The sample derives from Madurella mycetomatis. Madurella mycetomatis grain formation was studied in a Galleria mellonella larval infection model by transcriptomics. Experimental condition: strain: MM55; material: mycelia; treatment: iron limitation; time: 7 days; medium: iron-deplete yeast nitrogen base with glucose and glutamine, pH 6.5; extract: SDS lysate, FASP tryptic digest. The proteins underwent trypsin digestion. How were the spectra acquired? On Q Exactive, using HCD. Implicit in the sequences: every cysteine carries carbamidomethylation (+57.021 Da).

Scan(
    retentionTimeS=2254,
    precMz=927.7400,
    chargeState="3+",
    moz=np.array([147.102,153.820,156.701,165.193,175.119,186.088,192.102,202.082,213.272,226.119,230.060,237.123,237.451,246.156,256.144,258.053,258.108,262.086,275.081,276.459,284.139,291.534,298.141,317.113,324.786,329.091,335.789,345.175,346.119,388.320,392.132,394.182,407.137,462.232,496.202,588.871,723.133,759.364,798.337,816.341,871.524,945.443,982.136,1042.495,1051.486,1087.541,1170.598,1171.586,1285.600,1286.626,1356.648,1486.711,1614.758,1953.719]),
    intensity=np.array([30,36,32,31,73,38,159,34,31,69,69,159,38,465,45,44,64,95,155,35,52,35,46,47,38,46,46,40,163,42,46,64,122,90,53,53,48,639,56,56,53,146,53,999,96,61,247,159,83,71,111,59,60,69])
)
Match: YTCNAADGSDLQEADKPWPAETDAR
Probability: 90%
PTMs: only the fixed ones
Molecular formula: C116H173N33O45S
Monoisotopic mass: 2780.1984 Da
Precursor mass error: -0.1 ppm
Protein: xylulokinase (MMYC01_202587, A0A175W557)
Position in protein: 409-433
Species: Madurella mycetomatis
Stretches of unproven order: Y1-E13, A14-D15, P19-E21, T22-D23
Fragment ions: 175.119 (y1), 186.088 (internal-NA), 237.123 (a2), 246.156 (y2), 256.144 (internal-PW-CO), 258.108 (internal-QE), 262.086 (internal-TC), 275.081 (internal-CN), 284.139 (internal-PW), 298.141 (internal-PAE), 346.119 (internal-CNA), 407.137 (b3-H2O), 462.232 (y4), 759.364 (y7), 945.443 (y8), 1042.495 (y9), 1170.598 (y10), 1356.648 (y12)